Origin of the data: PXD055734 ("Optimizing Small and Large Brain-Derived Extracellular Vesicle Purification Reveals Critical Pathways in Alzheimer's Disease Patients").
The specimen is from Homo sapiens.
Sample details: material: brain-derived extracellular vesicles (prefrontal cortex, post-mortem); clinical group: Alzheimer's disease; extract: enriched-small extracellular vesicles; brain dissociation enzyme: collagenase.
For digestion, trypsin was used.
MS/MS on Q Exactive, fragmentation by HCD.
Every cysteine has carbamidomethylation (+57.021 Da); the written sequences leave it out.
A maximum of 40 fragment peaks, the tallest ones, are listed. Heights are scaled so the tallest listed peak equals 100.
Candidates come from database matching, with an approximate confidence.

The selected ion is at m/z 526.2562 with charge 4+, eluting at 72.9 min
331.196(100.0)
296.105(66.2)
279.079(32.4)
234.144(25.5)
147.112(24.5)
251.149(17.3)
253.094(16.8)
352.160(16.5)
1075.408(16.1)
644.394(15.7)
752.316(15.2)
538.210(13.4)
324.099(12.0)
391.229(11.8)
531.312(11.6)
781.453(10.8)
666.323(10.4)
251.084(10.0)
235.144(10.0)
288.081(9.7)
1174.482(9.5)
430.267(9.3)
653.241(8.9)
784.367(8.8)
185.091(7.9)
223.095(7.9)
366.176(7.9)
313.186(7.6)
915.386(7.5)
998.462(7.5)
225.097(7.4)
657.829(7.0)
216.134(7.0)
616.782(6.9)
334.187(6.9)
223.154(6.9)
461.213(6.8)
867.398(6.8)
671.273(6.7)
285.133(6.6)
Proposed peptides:
#1 CYVDHLDGDVFHLTVPSK (confidence 99%)
PTMs: only the fixed ones
Chemical formula: C94H140N24O29S
Error: +0.9 ppm
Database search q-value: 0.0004
Measured neutral mass: 2100.996 Da
Termini: one end was not made by the enzyme
Ion assignments:
331.196(100.0) y3
296.105(66.2) a2
279.079(32.4) none
234.144(25.5) y2
147.112(24.5) y1
251.149(17.3) int HL
253.094(16.8) int DH
352.160(16.5) int VDH
1075.408(16.1) b9
644.394(15.7) y6
752.316(15.2) none
538.210(13.4) b9 2+
324.099(12.0) b2
391.229(11.8) y7 2+
531.312(11.6) y5
781.453(10.8) y7
666.323(10.4) none
251.084(10.0) none
235.144(10.0) none
288.081(9.7) int DGD
1174.482(9.5) b10
430.267(9.3) y4
653.241(8.9) none
784.367(8.8) none
185.091(7.9) int PS
223.095(7.9) none
366.176(7.9) int DHL
313.186(7.6) y3-H2O
915.386(7.5) none
998.462(7.5) none
225.097(7.4) int DH-CO
657.829(7.0) y12 2+
216.134(7.0) y2-H2O
616.782(6.9) none
334.187(6.9) none
223.154(6.9) int HL-CO
461.213(6.8) none
867.398(6.8) none
671.273(6.7) none
285.133(6.6) int FH